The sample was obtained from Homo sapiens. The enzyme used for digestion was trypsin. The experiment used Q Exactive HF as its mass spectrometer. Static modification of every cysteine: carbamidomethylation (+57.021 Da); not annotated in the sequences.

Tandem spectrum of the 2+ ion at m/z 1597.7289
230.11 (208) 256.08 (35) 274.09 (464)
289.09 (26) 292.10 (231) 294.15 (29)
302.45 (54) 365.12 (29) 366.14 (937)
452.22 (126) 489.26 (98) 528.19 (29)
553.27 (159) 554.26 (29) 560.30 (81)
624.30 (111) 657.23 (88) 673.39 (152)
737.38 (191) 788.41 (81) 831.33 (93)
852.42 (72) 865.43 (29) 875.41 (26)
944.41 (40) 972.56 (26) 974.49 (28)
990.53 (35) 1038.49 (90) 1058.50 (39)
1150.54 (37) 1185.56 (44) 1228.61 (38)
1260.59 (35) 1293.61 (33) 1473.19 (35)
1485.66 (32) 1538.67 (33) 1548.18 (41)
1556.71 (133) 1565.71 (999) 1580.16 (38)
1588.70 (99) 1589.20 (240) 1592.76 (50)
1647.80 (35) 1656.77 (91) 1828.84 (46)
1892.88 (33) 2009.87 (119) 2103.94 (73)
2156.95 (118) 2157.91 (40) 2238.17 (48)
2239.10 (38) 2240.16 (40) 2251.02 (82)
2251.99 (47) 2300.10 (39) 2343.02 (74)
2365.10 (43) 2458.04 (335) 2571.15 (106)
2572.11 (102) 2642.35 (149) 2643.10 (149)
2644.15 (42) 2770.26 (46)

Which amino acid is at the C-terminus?
The residue is lysine (K).

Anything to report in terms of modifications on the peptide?
Modified: yes (oxidation on M26).

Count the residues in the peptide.
It contains 27 residues.

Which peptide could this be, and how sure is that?
GECQAEGVLFFQGDREWFWDLATGTM(+15.99)K - 0.99

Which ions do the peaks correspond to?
[(230.11, "internal ATG"), (294.15, "y2"), (452.22, "y4"), (489.26, "y5-CH4SO"), (528.19, "b5-H2O"), (553.27, "y5"), (560.30, "y6-CH4SO"), (624.30, "y6"), (657.23, "b6-H2O"), (673.39, "y7-CH4SO"), (737.38, "y7"), (788.41, "y8-CH4SO"), (831.33, "b8"), (852.42, "y8"), (944.41, "b9"), (974.49, "y9-CH4SO"), (1038.49, "y9"), (1185.56, "y10"), (1260.59, "y21++"), (1538.67, "b14"), (1565.71, "prec-CH4SO++"), (1588.70, "prec-H2O++"), (1589.20, "prec-NH3++"), (1656.77, "y13"), (1828.84, "y15"), (1892.88, "y16-CH4SO"), (2009.87, "b17"), (2103.94, "y17"), (2156.95, "b18"), (2251.02, "y18"), (2300.10, "y19-CH4SO"), (2343.02, "b19"), (2458.04, "b20"), (2571.15, "b21")]

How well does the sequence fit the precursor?
The calculated value is m/z 1597.7210, and the resulting error is +5.0 ppm.

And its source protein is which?
Hemopexin (HPX, P02790), residues 152 to 178.

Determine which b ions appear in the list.
b8, b9, b14, b17, b18, b19, b20 and b21.